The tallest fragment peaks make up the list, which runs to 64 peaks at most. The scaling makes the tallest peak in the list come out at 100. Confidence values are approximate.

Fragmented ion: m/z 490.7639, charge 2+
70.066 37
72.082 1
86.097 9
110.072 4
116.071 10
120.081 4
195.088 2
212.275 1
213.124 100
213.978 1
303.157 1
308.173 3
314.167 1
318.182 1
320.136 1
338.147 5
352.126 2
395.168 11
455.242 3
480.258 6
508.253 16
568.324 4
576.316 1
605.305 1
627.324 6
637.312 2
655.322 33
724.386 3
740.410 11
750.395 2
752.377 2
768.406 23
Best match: AEHGIFLPP
Match probability: 99%
Other candidates: none found
Mods: none
Elemental formula: C47H69N11O12
Bonds covered: 7 of 8
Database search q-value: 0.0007
Protein match: Cilia- and flagella-associated protein 298 (CFAP298, P57076)
Protein's organism: Homo sapiens
Precursor neutral mass: 979.513 Da
Stretches of unproven order: E2-H3
What each peak is: 213.124 (y2); 70.066 (immonium P); 655.322 (b6); 768.406 (b7); 508.253 (b5); 395.168 (b4); 740.410 (a7); 116.071 (y1); 86.097 (immonium L/I); 480.258 (a5); 627.324 (a6); 338.147 (b3); 120.081 (immonium F); 110.072 (immonium H); 308.173 (internal-HGI); 455.242 (y8++); 195.088 (internal-HG); 637.312 (b6-H2O); 750.395 (b7-H2O); 320.136 (b3-H2O); 318.182 (internal-GIF)

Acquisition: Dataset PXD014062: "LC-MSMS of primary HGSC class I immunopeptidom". The sample was taken from Homo sapiens. Sample details: material: ovarian tumor tissue; clinical group: high-grade serous ovarian carcinoma; extract: MHC class I immunoprecipitated peptides (W6/32). Prep note: protease digestion skipped. MS/MS acquired on Q Exactive HF.